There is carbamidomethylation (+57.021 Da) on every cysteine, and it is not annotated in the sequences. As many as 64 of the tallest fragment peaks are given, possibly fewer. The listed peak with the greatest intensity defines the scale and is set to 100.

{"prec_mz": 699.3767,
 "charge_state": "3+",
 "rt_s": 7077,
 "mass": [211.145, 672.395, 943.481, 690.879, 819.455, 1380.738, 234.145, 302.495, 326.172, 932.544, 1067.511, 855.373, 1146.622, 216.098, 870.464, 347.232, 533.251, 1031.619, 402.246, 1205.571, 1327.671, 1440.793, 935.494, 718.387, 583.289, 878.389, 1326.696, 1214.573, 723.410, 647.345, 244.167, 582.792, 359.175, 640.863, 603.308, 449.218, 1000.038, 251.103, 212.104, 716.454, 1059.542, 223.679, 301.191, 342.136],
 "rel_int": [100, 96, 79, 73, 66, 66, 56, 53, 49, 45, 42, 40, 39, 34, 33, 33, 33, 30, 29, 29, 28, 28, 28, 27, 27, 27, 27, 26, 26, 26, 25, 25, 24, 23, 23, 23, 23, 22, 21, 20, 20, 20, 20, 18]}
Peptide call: PIFTQEPHDVIFPLDLSK
Probability: 99%
Formula: C99H150N22O28
Calculated monoisotopic mass: 2095.0990 Da
Share of listed intensity explained: 52%
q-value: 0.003
Source protein: Contactin-6 (CNTN6, Q9UQ52)
Protein's organism: Homo sapiens
Measured neutral mass: 2095.108 Da
Fragment ions: 234.145 -> y2, 347.232 -> y3, 672.395 -> y6, 819.455 -> y7, 932.544 -> y8, 1031.619 -> y9, 1146.622 -> y10, 1380.738 -> y12, 690.879 -> y12 2+, 943.481 -> y16 2+, 1000.038 -> y17 2+, 211.145 -> b2, 533.251 -> b9 2+, 582.792 -> b10 2+, 326.172 -> int. PLD, 583.289 -> b10 2+ isotope

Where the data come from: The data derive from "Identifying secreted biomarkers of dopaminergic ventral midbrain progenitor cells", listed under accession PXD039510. The sample originates from Homo sapiens. Proteolysis: trypsin. For these spectra the fragmentation method was HCD.